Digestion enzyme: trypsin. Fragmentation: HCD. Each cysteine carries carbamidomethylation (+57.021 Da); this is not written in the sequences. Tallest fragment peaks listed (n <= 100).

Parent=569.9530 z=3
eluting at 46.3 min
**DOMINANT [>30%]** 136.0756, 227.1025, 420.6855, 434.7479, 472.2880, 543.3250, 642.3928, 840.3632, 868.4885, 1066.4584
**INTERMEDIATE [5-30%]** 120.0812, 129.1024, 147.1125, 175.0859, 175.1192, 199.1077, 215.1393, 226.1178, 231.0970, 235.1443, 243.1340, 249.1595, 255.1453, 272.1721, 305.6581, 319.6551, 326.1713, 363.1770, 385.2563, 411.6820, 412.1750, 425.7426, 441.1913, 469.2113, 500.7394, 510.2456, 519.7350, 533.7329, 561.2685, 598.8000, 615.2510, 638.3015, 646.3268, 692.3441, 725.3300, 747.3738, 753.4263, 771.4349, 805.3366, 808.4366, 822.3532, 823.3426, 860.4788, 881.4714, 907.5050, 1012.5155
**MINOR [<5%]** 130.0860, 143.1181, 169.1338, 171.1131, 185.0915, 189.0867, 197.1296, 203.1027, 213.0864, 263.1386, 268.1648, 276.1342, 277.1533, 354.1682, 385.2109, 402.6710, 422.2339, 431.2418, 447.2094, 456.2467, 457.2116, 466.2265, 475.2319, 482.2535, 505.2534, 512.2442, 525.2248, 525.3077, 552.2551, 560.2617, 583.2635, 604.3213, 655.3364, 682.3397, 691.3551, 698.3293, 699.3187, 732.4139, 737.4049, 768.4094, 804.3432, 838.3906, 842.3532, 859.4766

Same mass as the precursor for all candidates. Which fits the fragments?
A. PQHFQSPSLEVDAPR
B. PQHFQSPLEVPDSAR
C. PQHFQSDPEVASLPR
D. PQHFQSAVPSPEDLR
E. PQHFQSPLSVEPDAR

C fits best.

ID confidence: 0.99
Matched peaks: 120.0812 immonium F | 143.1181 internal-VA-28 | 171.1131 internal-VA | 175.1192 y1 | 185.0915 internal-DP-28 | 199.1077 internal-PE-28 | 213.0864 internal-DP | 226.1178 b2 | 227.1025 internal-PE | 255.1453 y2-17 | 272.1721 y2 | 276.1342 internal-FQ | 319.6551 b5^2 | 326.1713 internal-PEV | 354.1682 b6-18^2 | 363.1770 b3 | 385.2563 y3 | 411.6820 b7-18^2 | 412.1750 b7-17^2 | 420.6855 b7^2 | 425.7426 y8-18^2 | 434.7479 y8^2 | 469.2113 b8^2 | 472.2880 y4 | 482.2535 a4 | 510.2456 b4 | 525.2248 b9-17^2 | 533.7329 b9^2 | 543.3250 y5 | 583.2635 b10^2 | 638.3015 b5 | 642.3928 y6 | 725.3300 b6 | 753.4263 y7-18 | 771.4349 y7 | 822.3532 b7-18 | 823.3426 b7-17 | 840.3632 b7 | 868.4885 y8 | 1066.4584 b9